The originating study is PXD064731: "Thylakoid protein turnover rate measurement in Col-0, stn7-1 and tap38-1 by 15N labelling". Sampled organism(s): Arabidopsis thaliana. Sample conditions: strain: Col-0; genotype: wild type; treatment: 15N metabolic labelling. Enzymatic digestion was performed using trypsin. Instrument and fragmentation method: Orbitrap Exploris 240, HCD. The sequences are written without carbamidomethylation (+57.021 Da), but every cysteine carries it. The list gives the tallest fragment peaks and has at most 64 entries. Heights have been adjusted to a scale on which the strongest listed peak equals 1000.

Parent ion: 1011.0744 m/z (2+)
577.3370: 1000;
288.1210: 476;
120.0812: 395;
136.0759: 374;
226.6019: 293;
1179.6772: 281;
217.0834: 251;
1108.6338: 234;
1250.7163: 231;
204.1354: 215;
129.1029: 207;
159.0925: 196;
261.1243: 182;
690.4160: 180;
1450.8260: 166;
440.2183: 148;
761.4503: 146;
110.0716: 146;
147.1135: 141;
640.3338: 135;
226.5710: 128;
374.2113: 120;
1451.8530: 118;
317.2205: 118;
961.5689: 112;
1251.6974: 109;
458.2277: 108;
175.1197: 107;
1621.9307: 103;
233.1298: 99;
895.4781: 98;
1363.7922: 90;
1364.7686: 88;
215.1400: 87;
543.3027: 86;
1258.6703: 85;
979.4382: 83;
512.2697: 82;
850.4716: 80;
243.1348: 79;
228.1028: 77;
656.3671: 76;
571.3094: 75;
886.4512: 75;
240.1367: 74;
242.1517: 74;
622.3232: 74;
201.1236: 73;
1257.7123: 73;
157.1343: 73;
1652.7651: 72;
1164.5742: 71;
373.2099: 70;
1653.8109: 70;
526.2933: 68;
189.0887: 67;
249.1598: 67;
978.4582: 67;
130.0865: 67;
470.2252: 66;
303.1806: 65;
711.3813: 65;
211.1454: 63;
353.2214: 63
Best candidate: SEALGLSLAAFSIALPYIGK
Estimated confidence: 99%
Formula: C95H153N21O27
Theoretical neutral mass: 2020.1245 Da
Error: +4.8 ppm
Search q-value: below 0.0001
Precursor neutral mass: 2020.134 Da
Order taken from the database: S1-E2, L4-G5, S12-I13, P16-Y17
Interpreted peaks: 577.3370 y5, 288.1210 b3, 120.0812 immonium F, 136.0759 immonium Y, 1179.6772 y11, 217.0834 b2, 1108.6338 y10, 1250.7163 y12, 204.1354 y2, 129.1029 y1-H2O, 261.1243 internal PY, 690.4160 y6, 1450.8260 y14, 440.2183 b5-H2O, 761.4503 y7, 147.1135 y1, 640.3338 b7-H2O, 317.2205 y3, 961.5689 y9, 458.2277 b5, 233.1298 internal PY-CO, 895.4781 b10-H2O, 1363.7922 y13, 571.3094 b6, 242.1517 internal ALG, 201.1236 internal LS, 189.0887 a2, 130.0865 y1-NH3, 211.1454 internal LP